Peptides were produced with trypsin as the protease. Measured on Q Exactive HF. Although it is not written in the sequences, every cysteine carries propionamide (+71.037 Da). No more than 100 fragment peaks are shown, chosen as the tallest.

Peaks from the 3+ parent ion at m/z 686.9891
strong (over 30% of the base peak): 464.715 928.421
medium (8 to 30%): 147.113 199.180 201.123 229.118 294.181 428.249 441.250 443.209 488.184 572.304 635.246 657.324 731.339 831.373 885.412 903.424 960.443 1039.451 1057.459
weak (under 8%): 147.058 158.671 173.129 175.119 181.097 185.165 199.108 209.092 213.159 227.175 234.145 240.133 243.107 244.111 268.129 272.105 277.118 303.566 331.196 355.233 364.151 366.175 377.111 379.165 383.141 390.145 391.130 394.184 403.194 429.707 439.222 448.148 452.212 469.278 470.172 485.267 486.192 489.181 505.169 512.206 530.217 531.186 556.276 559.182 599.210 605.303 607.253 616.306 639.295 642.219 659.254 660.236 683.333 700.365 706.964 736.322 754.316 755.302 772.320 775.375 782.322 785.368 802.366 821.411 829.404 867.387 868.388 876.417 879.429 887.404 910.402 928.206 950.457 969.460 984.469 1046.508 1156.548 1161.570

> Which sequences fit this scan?
LIQNM(+15.99)DATVEPCTDFFK - confident, 99%

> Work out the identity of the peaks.
y1 at 147.113; int. TV-CO at 173.129; a2 at 199.180; int. TV at 201.123; b2 at 227.175; int. VE at 229.118; int. QN at 243.107; int. PC-CO at 244.111; int. PC at 272.105; y2 at 294.181; b3 at 355.233; int. TDF at 364.151; int. NM(+15.99)D at 377.111; int. QNM(+15.99) at 390.145; int. CTD at 391.130; y3 at 441.250; int. NM(+15.99)DA at 448.148; y7²⁺ at 464.715; b4 at 469.278; int. PCTD at 488.184; int. QNM(+15.99)D at 505.169; y4 at 556.276; b5 at 616.306; int. PCTDF at 635.246; y5 at 657.324; b6 at 731.339; int. PCTDFF at 782.322; y6 at 831.373; b8-H2O at 885.412; b8 at 903.424; y7-H2O at 910.402; y7 at 928.421; y8-H2O at 1039.451; y8 at 1057.459

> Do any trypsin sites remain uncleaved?
Zero.

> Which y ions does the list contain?
y1, y2, y3, y4, y5, y6, y7 and y8.

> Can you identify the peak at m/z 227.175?
m/z 227.175 is labelled b2, which refers to the first 2 residues (LI), charge 1+.

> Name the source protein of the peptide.
Neprilysin (MME, E1BPL8), residues 69 to 85.